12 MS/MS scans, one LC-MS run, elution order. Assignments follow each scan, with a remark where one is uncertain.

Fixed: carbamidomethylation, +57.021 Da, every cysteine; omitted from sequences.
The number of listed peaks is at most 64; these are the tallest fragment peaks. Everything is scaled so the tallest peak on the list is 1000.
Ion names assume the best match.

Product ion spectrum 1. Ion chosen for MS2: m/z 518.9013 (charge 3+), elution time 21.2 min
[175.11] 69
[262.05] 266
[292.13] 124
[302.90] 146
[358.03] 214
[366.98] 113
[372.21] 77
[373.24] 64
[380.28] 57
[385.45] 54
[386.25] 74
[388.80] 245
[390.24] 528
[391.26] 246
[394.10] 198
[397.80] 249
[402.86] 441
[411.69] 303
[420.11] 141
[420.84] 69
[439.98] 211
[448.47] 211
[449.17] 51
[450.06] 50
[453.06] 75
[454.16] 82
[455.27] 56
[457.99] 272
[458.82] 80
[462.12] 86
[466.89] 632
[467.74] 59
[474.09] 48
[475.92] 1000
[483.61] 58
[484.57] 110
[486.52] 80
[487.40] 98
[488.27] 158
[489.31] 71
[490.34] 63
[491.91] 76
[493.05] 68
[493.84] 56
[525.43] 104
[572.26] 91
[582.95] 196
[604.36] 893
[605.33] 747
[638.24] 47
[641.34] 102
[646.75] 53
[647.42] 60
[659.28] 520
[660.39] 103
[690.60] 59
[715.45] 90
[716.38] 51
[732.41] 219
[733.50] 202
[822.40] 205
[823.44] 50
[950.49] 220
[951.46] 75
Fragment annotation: y1+ +R = 175.11; y2+ +S = 262.05; y3+ +Q = 390.24; y5+ +VD = 604.36; y5++ = 302.90; y6+ +Q = 732.41; y6++ = 366.98; y7++ +Y = 448.47; y8++ +S = 491.91; b3+ +NRD = 386.25; b5+ +EG = 572.26; b6+ +S = 659.28; b7+ +Y = 822.40; b7++ = 411.69; b8+ +Q = 950.49; b8++ = 475.92; b9++ +V = 525.43; b10++ +D = 582.95; b11++ +Q = 646.75; y3-H2O+ = 372.21; y4-NH3+ = 488.27; b6-H2O+ = 641.34; b7-H2O++ = 402.86; b8-H2O++ = 466.89; b6+ isotope = 660.39; b7+ isotope = 823.44; b8+ isotope = 951.46
Best candidate: NRDEGSYQVDQSR with an M+1 precursor (favoured, 75%); or NRDEGSYQVDQ(+0.98)SR (outside chance, 5%); or NRDEGSYQ(+0.98)VDQSR (outside chance, 5%)

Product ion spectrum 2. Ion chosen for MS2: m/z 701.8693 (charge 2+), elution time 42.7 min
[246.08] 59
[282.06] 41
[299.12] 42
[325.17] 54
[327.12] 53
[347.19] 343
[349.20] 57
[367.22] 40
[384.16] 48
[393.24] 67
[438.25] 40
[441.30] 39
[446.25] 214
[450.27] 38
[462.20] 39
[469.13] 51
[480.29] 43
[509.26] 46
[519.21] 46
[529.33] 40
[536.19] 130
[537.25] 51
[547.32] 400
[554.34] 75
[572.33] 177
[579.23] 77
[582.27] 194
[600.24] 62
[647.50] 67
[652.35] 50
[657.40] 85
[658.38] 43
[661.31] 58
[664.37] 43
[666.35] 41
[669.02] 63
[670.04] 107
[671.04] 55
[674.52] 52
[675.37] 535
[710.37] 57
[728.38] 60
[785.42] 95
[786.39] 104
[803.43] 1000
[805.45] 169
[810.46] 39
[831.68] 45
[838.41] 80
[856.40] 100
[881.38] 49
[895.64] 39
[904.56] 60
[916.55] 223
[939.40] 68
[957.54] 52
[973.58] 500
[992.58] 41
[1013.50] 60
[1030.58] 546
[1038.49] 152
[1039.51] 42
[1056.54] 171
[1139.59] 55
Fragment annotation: y2+ +AR = 246.08; y3+ +T = 347.19; y4+ +V = 446.25; y5+ +T = 547.32; y6+ +Q = 675.37; y7+ +Q = 803.43; y8+ +L = 916.55; y9+ +G = 973.58; y10+ +G = 1030.58; b7+ = 600.24; b8+ +Q = 728.38; b9+ +Q = 856.40; b10+ +T = 957.54; b11+ +V = 1056.54; y5-H2O+ = 529.33; y6-H2O+ = 657.40; y7-H2O+ = 785.42; y7-NH3+ = 786.39; y10-NH3+ = 1013.50; b6-H2O+ = 469.13; b7-H2O+ = 582.27; b8-H2O+ = 710.37; b9-H2O+ = 838.41; b10-H2O+ = 939.40; b11-H2O+ = 1038.49; b12-H2O+ = 1139.59; y11++ or a7+ = 572.33
Best candidate: GS(+27.99)SLGGLQQTVTAR (uncertain, 45%); or GSS(+27.99)LGGLQQTVTAR (uncertain, 40%)

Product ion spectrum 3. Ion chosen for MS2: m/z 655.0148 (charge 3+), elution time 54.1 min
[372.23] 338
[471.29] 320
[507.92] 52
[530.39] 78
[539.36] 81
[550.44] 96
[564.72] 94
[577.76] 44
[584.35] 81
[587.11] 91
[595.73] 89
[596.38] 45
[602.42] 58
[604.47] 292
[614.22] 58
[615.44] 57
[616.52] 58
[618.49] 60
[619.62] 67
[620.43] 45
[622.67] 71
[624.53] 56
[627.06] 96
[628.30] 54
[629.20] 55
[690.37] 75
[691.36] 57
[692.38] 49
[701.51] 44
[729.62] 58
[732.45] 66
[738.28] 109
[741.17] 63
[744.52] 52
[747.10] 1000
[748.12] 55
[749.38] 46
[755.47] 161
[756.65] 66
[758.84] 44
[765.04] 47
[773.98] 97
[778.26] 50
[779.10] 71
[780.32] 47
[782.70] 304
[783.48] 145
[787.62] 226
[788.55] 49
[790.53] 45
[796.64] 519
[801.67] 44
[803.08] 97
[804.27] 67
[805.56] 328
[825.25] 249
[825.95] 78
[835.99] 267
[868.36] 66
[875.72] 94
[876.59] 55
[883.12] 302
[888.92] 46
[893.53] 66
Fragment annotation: y3+ +PQK = 372.23; y4+ +V = 471.29; y5+ +L = 584.35; y7+ +GN = 755.47; b8+ = 893.53; b14++ = 747.10; b15++ +V = 796.64; b10-H2O++ = 539.36; b15-H2O++ = 787.62; b16-H2O++ = 835.99; y7+ isotope = 756.65
Best candidate: (+27.99)-HNVADSQITTIGNLVPQK (outside chance, 30%); or HNVADS(+27.99)QITTIGNLVPQK (outside chance, 5%)

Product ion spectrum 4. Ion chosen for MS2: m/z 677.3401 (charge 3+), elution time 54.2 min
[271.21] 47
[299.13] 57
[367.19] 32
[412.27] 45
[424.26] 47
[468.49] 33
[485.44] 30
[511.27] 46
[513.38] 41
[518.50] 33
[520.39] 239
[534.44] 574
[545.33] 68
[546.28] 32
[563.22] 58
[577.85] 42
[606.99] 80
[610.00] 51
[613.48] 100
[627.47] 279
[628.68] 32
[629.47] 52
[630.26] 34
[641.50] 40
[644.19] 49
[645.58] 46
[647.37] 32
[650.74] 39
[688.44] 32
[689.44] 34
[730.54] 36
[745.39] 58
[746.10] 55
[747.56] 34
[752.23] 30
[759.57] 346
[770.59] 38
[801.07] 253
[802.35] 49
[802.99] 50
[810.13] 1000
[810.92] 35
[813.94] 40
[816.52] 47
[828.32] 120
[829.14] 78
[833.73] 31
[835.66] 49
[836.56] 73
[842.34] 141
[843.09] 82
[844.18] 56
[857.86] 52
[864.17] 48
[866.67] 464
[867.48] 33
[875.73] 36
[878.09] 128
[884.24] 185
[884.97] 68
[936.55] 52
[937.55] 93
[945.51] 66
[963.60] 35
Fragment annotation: y9++ = 534.44; y13++ = 810.13; y14++ +I = 866.67; b4+ = 299.13; b5+ +I = 412.27; b6+ +T = 513.38; b9+ +YTW = 963.60; b16++ = 878.09; y13-H2O++ = 801.07; y10++ or b12-H2O++ = 627.47; y12++ or y6+ = 759.57
Best candidate: GGALITYTWPPNDRPS(+27.99)TR (uncertain, 45%); or GGALITYTWPPNDRPST(+27.99)R (outside chance, 20%)

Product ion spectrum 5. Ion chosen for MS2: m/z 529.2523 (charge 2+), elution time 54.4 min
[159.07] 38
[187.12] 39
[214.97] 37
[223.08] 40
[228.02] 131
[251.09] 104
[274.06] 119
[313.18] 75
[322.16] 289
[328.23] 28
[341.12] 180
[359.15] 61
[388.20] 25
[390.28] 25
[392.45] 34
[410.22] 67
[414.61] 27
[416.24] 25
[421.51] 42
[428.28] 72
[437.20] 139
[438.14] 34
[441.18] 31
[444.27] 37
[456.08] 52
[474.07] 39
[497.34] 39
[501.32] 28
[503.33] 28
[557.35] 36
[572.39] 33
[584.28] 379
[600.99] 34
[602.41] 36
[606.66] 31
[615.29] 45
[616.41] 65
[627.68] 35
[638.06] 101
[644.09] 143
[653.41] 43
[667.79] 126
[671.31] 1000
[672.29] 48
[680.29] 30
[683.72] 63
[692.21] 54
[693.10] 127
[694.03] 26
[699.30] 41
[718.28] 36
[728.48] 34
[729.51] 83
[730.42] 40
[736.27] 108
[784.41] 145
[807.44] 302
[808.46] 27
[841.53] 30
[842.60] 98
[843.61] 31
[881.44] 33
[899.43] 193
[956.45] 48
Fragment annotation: y2+ +FR = 322.16; y3+ +D = 437.20; y4+ +F = 584.28; y5+ +S = 671.31; y6+ +I = 784.41; y7+ +S(+27.99) = 899.43; y8+ +G = 956.45; b2+ +TG = 159.07; b3+ +S(+27.99) = 274.06; b7+ = 736.27; y7-H2O+ = 881.44; b7-H2O+ = 718.28; a4+ = 359.15; y3+ isotope = 438.14; y5+ isotope = 672.29
Best candidate: TGS(+27.99)ISFDFR (probable, 85%); or TGSIS(+27.99)FDFR (outside chance, 5%)

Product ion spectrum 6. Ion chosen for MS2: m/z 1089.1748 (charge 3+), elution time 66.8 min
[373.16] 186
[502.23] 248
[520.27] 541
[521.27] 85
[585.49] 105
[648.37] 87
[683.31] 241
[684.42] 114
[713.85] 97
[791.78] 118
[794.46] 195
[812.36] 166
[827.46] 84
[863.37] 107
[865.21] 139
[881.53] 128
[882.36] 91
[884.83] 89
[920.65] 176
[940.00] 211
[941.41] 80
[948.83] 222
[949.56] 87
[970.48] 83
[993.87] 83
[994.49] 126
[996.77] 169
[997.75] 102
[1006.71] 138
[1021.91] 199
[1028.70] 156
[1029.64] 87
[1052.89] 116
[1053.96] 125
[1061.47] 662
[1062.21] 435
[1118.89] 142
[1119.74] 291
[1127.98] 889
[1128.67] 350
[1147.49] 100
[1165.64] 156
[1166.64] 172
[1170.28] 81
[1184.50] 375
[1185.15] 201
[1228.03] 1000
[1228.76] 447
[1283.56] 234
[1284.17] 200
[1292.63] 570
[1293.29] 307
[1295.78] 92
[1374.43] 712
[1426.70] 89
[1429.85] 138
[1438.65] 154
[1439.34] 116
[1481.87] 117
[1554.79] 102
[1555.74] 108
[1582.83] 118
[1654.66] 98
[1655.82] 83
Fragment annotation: y5+ = 585.49; y7+ +LE = 827.46; y8+ +N = 941.41; y9+ +S = 1028.70; y10+ +H = 1165.64; y13++ +TWE = 791.78; y14++ +F = 865.21; y17++ +GQQ = 1021.91; y18+++ +P = 713.85; y19++ +D = 1127.98; y20++ +I = 1184.50; y21++ +S = 1228.03; b4+ = 520.27; b5+ +Y = 683.31; b6+ +E = 812.36; b18++ = 1119.74; b3-H2O+ = 373.16; b4-H2O+ = 502.23; b8-H2O+ = 994.49; y24++ or b24-H2O++ = 1438.65; b4+ isotope = 521.27; b5+ isotope = 684.42; y9+ isotope = 1029.64
Best candidate: (+27.99)-FSQEYESIDPGQQFTWEHSNLEVNKPK (favoured, 80%); or FS(+27.99)QEYESIDPGQQFTWEHSNLEVNKPK (outside chance, 10%)

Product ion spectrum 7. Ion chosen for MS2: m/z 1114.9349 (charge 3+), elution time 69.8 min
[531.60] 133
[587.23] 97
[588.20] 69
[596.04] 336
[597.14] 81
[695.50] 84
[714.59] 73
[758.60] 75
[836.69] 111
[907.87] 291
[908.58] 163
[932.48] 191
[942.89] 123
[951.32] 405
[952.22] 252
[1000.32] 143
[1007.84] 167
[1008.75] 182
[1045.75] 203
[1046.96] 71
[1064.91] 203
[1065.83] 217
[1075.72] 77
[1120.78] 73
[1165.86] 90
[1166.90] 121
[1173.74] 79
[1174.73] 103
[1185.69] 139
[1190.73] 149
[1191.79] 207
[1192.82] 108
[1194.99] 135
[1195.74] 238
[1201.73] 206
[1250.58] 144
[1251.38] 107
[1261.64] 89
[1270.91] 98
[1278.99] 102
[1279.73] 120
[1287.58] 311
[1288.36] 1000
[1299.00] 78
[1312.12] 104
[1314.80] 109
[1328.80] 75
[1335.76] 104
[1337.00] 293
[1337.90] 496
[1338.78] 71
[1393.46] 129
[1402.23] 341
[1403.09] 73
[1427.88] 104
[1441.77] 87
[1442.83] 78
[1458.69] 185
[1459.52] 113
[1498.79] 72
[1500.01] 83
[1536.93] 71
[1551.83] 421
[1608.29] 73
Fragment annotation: y6+ = 695.50; y9++ +PIR = 531.60; y10+ +E = 1190.73; y10++ = 596.04; y16++ = 907.87; y17++ +S = 951.32; y19++ +NI = 1064.91; y21++ +ME = 1194.99; y23++ +GQ = 1287.58; y25++ +EV = 1402.23; y26++ +L = 1458.69; y29++ +IGE = 1608.29; b13+ = 1441.77; y10-NH3+ = 1173.74; y20-H2O++ = 1120.78; b13+ isotope = 1442.83
Best candidate: KIGELEVGQMENISPGQ(+0.98)IIDEPIRPVNIPR (outside chance, 35%); or KIGELEVGQMENISPGQIIDEPIRPVN(+0.98)IPR (outside chance, 25%); or KIGELEVGQMEN(+0.98)ISPGQIIDEPIRPVNIPR (outside chance, 15%)

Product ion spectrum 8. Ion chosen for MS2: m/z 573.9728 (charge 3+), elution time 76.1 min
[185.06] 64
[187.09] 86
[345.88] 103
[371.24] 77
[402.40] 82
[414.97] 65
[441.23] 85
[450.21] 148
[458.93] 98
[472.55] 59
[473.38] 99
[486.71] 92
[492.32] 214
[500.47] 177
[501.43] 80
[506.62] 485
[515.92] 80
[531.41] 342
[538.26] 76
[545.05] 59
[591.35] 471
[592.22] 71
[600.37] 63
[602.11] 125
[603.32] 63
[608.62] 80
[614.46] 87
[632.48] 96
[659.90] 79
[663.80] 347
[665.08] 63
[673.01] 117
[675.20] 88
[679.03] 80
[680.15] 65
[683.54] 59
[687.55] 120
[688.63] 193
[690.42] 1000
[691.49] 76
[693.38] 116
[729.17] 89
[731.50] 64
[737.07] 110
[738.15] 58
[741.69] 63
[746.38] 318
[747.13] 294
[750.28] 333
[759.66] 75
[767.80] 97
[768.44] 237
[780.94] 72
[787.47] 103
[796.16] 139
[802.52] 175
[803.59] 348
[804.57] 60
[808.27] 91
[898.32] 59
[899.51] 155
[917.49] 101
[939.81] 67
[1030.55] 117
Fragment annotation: y4+ = 492.32; y5+ +V = 591.35; y6+ +V = 690.42; y6++ = 345.88; y7+ +I = 803.59; y7++ = 402.40; y13++ = 768.44; b2+ +AL = 185.06; b3+ +W = 371.24; b5+ +EN = 614.46; b8+ +N(+0.98)ST = 917.49; b9+ +I = 1030.55; b9++ = 515.92; b13++ = 737.07; b14++ +T = 787.47; b8-H2O++ = 450.21; y5+ isotope = 592.22; y6+ isotope = 691.49; y7+ isotope = 804.57
Best candidate: ALWENN(+0.98)STIVVMLTK (favoured, 65%); or ALWEN(+0.98)NSTIVVMLTK (outside chance, 35%)

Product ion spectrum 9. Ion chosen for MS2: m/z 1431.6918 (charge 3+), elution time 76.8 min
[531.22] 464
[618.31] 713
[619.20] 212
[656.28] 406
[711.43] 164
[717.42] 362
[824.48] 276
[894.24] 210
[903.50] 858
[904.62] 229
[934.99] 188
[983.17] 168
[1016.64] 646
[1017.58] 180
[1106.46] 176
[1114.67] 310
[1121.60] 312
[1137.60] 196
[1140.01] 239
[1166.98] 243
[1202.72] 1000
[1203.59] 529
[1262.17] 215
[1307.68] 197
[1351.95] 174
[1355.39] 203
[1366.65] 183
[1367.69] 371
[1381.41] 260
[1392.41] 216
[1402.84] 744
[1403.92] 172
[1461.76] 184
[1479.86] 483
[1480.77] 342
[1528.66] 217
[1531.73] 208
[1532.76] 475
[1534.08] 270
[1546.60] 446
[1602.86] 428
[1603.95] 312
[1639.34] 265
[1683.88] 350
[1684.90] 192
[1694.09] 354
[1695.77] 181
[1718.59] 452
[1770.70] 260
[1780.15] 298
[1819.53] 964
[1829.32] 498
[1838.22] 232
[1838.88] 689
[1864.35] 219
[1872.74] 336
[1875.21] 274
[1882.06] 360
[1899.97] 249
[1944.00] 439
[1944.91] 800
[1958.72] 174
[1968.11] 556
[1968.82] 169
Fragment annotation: y5+ = 531.22; y6+ +S = 618.31; y7+ +V = 717.42; y9+ +SV = 903.50; y10+ +L = 1016.64; y12+ +SV = 1202.72; y14+ +SL = 1402.84; y15+ +E = 1531.73; y16+ +A = 1602.86; y19+ +PED = 1944.00; y33++ = 1770.70; y34++ +P = 1819.53; y37++ +PAE = 1968.11; y38+++ +E = 1355.39; b6+ = 656.28; b12+ = 1366.65; b13+ +L = 1479.86; b15+ +GF = 1683.88; b17+ +TD = 1899.97; b28++ = 1546.60; b30++ +SV = 1639.34; b31++ +L = 1695.77; b34++ +SVV = 1838.88; b35++ +S = 1882.06; b10-H2O+ = 1106.46; b13-H2O+ = 1461.76; b33-H2O++ = 1780.15; y6+ isotope = 619.20; y9+ isotope = 904.62; y10+ isotope = 1017.58; y12+ isotope = 1203.59; y14+ isotope = 1403.92; b13+ isotope = 1480.77; y16+ isotope = 1603.95; b15+ isotope = 1684.90
Best candidate: TQEPAEPQKDELLGFTDQ(+0.98)SFSPEDAESLSVLSVVSPDTAK (uncertain, 50%); or TQEPAEPQ(+0.98)KDELLGFTDQSFSPEDAESLSVLSVVSPDTAK (outside chance, 25%)

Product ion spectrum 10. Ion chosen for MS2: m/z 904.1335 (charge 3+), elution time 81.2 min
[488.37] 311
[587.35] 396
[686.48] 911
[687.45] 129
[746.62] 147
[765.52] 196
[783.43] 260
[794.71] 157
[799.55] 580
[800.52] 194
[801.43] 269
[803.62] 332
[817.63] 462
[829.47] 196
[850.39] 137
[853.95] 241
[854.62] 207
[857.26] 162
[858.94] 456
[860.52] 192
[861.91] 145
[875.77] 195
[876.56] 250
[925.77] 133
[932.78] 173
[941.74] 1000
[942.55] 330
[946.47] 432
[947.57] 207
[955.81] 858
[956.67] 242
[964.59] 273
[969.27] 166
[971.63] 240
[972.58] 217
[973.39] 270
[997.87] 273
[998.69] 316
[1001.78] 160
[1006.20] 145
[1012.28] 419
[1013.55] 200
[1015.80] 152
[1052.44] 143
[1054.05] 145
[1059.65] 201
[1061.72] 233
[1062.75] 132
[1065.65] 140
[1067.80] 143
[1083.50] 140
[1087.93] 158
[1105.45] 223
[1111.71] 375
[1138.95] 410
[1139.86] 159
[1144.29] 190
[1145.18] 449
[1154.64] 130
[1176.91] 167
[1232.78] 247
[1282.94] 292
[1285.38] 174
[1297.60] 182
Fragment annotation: y4+ = 488.37; y5+ +V = 587.35; y6+ +V = 686.48; y7+ +I = 799.55; y8+ +F = 946.47; y9+ +D = 1061.72; y11+ +GN = 1232.78; y14++ +SGD = 746.62; y15++ +N = 803.62; y17++ +LY = 941.74; b8+ = 829.47; b24++ = 1282.94; a8+ = 801.43; y6+ isotope = 687.45; y7+ isotope = 800.52; y8+ isotope = 947.57
Best candidate: TTS(+27.99)LDGLILYNSGDGNDFIVVELVK (outside chance, 20%); or T(+27.99)TSLDGLILYNSGDGNDFIVVELVK (outside chance, 10%); or TT(+27.99)SLDGLILYNSGDGNDFIVVELVK (outside chance, 10%); or (+27.99)-TTSLDGLILYNSGDGNDFIVVELVK (outside chance, 10%)

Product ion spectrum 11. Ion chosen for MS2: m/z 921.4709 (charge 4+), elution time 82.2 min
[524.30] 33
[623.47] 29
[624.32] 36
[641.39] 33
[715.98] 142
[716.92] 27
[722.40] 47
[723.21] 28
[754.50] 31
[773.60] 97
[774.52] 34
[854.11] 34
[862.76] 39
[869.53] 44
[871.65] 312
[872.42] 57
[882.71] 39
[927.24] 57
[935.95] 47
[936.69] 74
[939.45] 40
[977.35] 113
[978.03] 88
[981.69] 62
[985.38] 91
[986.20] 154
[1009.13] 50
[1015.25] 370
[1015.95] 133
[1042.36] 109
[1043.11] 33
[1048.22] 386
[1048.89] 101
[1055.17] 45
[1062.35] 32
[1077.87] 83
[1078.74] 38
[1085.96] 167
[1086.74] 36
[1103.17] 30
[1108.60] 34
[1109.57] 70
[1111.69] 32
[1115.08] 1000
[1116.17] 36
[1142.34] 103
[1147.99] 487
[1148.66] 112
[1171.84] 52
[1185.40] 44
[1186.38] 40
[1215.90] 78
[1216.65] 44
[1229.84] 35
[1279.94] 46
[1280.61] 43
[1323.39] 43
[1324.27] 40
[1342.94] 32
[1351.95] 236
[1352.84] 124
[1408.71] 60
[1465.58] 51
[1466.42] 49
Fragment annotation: y7+ = 869.53; y12++ = 715.98; y13++ +N(+0.98) = 773.60; y15++ +PV = 871.65; y17++ +VE = 985.38; y18++ +L = 1042.36; y19++ +A = 1077.87; y20++ +E = 1142.34; y24++ = 1323.39; y25++ +G = 1351.95; y27+++ +NL = 977.35; y28+++ +I = 1015.25; y29+++ +V = 1048.22; y30+++ +L = 1085.96; y32+++ +VS = 1147.99; b7+ = 641.39; b8+ +I = 754.50; b10+ +NL = 981.69; b6-H2O+ = 524.30; b7-NH3+ = 624.32
Best candidate: NGAVSLVINLGSGAFEALVEPVN(+0.98)GKFNDNAWHDVK (probable, 90%); or NGAVSLVINLGSGAFEALVEPVNGKFN(+0.98)DNAWHDVK (outside chance, 5%)

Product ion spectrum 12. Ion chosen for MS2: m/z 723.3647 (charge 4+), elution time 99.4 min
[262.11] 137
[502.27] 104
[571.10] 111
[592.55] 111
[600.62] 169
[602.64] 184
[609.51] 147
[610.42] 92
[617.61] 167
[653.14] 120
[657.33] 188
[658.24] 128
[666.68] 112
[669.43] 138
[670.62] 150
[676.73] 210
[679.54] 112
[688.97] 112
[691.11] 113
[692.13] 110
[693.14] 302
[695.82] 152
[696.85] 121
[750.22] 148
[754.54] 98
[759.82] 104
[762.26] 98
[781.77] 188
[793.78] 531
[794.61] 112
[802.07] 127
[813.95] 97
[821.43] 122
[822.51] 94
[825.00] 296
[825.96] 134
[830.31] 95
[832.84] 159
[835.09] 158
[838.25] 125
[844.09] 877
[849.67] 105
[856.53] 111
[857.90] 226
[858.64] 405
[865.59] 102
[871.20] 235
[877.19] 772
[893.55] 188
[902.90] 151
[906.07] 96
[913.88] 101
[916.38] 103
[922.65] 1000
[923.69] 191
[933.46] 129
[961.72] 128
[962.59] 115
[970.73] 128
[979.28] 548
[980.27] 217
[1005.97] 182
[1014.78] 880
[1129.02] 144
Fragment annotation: y7+ = 858.64; y12++ = 693.14; y13++ +N = 750.22; y14++ +S = 793.78; y15++ +E = 857.90; y16++ +E = 922.65; y17++ +I = 979.28; y18++ +A = 1014.78; y22+++ = 825.00; y23+++ +G = 844.09; y24+++ +V = 877.19; b2+ +FN = 262.11; b9+ = 933.46; b5-NH3+ = 502.27; b9-NH3+ = 916.38
Best candidate: FNVGTDDIAIEESNAIINDGKYHVVR with an M+1 precursor (outside chance, 35%); or FNVGTDDIAIEESN(+0.98)AIINDGKYHVVR (outside chance, 25%); or FN(+0.98)VGTDDIAIEESNAIINDGKYHVVR (outside chance, 10%)

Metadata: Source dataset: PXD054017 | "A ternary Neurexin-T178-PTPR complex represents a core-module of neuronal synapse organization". Organisms in this study: Mus musculus and Rattus norvegicus. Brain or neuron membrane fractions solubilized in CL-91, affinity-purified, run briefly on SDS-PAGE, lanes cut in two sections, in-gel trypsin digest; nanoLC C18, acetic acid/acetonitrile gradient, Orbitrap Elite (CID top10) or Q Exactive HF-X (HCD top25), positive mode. Sample details: material: brain membrane fraction; treatment: affinity purification with anti-NRX1-3; method: Orbitrap Elite, CID top10. Digested with trypsin. Peptide fragmentation: CID. Expect fragment mass errors of up to 0.5 m/z.